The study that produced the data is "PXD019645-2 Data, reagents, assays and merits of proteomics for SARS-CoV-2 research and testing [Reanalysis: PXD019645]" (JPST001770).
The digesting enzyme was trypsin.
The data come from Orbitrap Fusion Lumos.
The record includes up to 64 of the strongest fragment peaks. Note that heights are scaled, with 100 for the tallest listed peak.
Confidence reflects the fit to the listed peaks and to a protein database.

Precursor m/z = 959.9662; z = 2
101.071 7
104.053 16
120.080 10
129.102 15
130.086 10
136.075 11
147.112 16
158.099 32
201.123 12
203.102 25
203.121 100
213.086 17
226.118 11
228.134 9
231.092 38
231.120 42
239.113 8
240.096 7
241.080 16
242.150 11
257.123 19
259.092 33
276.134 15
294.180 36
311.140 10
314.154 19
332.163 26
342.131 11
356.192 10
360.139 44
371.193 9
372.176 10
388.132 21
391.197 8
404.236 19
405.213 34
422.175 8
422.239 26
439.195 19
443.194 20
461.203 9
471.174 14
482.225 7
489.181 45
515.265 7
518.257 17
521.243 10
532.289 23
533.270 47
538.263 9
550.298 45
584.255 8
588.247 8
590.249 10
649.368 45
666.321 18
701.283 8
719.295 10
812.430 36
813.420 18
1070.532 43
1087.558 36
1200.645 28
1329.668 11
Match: MVTEEEIQFYVQQFK
Posterior probability: 99%
Modifications: none
Calculated monoisotopic mass: 1917.9183 Da
Matched intensity: 81%
Backbone bonds with an ion: 12 of 14
Neutral mass: 1917.918 Da
Residues whose order the peaks leave open: M1-V2, Q8-F9
Ions assigned: 101.071 Imm-Q; 104.053 Imm-M; 120.080 Imm-F; 129.102 y1-H2O+; 130.086 y1-NH3+; 136.075 Imm-Y; 147.112 y1+; 201.123 internal-VT; 203.121 a2+; 228.134 internal-VQ; 231.120 b2+; 241.080 internal-EE-H2O; 242.150 internal-IQ; 257.123 internal-QQ; 259.092 internal-EE; 276.134 internal-QF; 294.180 y2+; 311.140 internal-FY; 314.154 b3-H2O+; 332.163 b3+; 342.131 internal-TEE-H2O; 356.192 internal-VQQ; 360.139 internal-TEE; 371.193 internal-EIQ; 372.176 internal-EEI; 388.132 internal-EEE; 391.197 internal-YVQ; 405.213 y3-NH3+; 422.239 y3+; 439.195 internal-QFY; 443.194 b4-H2O+; 461.203 b4+; 489.181 internal-TEEE; 518.257 internal-EIQF; 532.289 y4-H2O+; 533.270 y4-NH3+; 538.263 internal-QFYV; 550.298 y4+; 590.249 b5+; 649.368 y5+; 701.283 b6-H2O+; 719.295 b6+; 812.430 y6+; 1070.532 y8-NH3+; 1087.558 y8+; 1200.645 y9+; 1329.668 y10+